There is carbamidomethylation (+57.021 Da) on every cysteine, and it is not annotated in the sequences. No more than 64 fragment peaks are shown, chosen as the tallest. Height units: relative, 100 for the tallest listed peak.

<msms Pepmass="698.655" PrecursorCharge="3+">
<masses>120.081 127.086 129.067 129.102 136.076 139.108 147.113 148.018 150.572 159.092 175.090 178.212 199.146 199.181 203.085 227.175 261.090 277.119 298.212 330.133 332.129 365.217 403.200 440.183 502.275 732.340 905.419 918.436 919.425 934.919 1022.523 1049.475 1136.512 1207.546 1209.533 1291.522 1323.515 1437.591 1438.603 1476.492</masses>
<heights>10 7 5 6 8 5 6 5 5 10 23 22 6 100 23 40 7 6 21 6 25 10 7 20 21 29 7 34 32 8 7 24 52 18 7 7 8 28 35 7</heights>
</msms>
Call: IIAMEVDDASMSVDDHFAK, firm
Modified residues: none; Calculated monoisotopic mass: 2092.9445 Da; Matched intensity: 72%; Bond coverage: 11 of 18; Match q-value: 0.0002; Observed mass: 2092.943 Da
What each peak is:
m/z 120.081: immonium F
m/z 129.102: y1-H2O+
m/z 147.113: y1+
m/z 175.090: internal AM-CO
m/z 199.181: a2+
m/z 203.085: internal AM
m/z 227.175: b2+
m/z 261.090: internal ME
m/z 298.212: b3+
m/z 332.129: internal AME
m/z 365.217: y3+
m/z 502.275: y4+
m/z 732.340: y6+
m/z 918.436: y8+
m/z 1049.475: y9+
m/z 1136.512: y10+
m/z 1207.546: y11+
m/z 1437.591: y13+
m/z 1438.603: y13+ M+1

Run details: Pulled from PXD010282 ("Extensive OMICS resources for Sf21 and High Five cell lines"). Species in the dataset: Spodoptera frugiperda and Trichoplusia ni. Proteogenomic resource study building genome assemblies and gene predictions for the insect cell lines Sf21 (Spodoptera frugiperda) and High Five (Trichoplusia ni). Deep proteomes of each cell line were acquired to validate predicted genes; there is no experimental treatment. Sample conditions: strain: High Five; material: cells; extract: tryptic peptides, high pH reversed-phase prefractionated; method: MaxQuant Andromeda peak list, HCD FTMS. The digest was prepared with trypsin. Fragment peaks have been charge-reduced to 1+ wherever their charge could be determined.